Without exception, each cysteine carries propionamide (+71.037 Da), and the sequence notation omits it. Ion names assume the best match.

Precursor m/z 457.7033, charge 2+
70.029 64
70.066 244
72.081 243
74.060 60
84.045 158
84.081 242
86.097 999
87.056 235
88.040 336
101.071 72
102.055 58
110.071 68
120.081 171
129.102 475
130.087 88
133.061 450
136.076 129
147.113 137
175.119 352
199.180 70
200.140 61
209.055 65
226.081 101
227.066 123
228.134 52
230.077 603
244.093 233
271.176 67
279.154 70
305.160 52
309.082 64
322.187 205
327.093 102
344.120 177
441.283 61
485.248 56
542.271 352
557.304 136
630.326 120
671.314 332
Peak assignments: 175.119 y1 | 322.187 y2 | 485.248 y3 | 542.271 y4 | 671.314 y5 | 244.093 b2 | 305.160 y2-NH3 | 226.081 b2-H2O | 227.066 b2-NH3 | 88.040 a1 | 84.045 imm. E-H2O | 101.071 imm. Q | 102.055 imm. E | 120.081 imm. F | 136.076 imm. Y
Putative IDs:
- DQEGYFR, probability 0.99
PTMs: none; Theoretical neutral mass: 913.3930 Da; Mass error: -1.0 ppm; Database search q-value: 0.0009; Precursor neutral mass: 913.392 Da; Residues whose order the peaks leave open: D1-Q2

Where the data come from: Sample from Bos taurus. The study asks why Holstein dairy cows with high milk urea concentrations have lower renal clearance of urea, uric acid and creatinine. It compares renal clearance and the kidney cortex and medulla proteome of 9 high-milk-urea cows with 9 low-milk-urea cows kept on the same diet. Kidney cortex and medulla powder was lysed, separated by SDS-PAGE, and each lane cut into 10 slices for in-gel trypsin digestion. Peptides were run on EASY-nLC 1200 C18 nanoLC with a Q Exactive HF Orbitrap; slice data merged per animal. Sample conditions: strain: German Holstein; material: kidney cortex and medulla; medium: total mixed ration, 15% crude protein. Digested with trypsin. The measurements were made on Q Exactive HF.